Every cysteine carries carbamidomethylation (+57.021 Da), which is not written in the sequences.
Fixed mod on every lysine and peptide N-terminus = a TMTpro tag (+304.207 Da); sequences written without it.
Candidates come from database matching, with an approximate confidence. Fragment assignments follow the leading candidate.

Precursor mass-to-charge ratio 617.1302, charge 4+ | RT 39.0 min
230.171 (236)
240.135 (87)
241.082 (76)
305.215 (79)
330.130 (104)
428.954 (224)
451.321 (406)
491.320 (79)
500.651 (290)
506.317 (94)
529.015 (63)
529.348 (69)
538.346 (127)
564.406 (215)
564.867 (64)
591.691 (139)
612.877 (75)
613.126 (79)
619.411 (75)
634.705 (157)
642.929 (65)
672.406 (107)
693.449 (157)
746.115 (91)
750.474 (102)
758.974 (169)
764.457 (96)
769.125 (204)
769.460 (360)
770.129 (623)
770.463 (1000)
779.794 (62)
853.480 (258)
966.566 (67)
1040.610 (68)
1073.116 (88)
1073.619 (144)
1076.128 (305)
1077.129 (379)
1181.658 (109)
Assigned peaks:
- y(1) +K, 451.321
- y(2) +L, 564.406
- y(3) +E, 693.449
- y(4) +C, 853.480
- y(5) +I, 966.566
- y(7) +SQ, 1181.658
- b(3)²⁺ +KKD, 642.929
- b(3)³⁺, 428.954
- b(5)²⁺ +SQ, 750.474
- b(5)³⁺, 500.651
- b(6)³⁺ +I, 538.346
- b(7)³⁺ +C, 591.691
- b(8)³⁺ +E, 634.705
- b(9)³⁺ +L, 672.406
- parent-NH3⁴⁺, 612.877
- tag ion, 305.215
- parent-NH3⁴⁺+i, 613.126
Rank 1: KKDSQICELK (very high)
Modified residues: only the fixed ones; Molecular formula: C84[13C]28H193N19[15N]8O30S; Calculated mass: 2464.4830 Da; Explained intensity: 37%; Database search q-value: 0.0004; Protein match: Mesencephalic astrocyte-derived neurotrophic factor (Manf, Q9CXI5); Residues: 108-117; Organism: Mus musculus; Neutral mass: 2464.492 Da

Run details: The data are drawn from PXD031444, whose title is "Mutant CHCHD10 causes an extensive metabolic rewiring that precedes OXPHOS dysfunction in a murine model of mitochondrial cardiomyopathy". The sample comes from Mus musculus. Recorded for this sample: material: heart. Cleaved with trypsin. MS instrument: Orbitrap Fusion Lumos | fragmentation: HCD.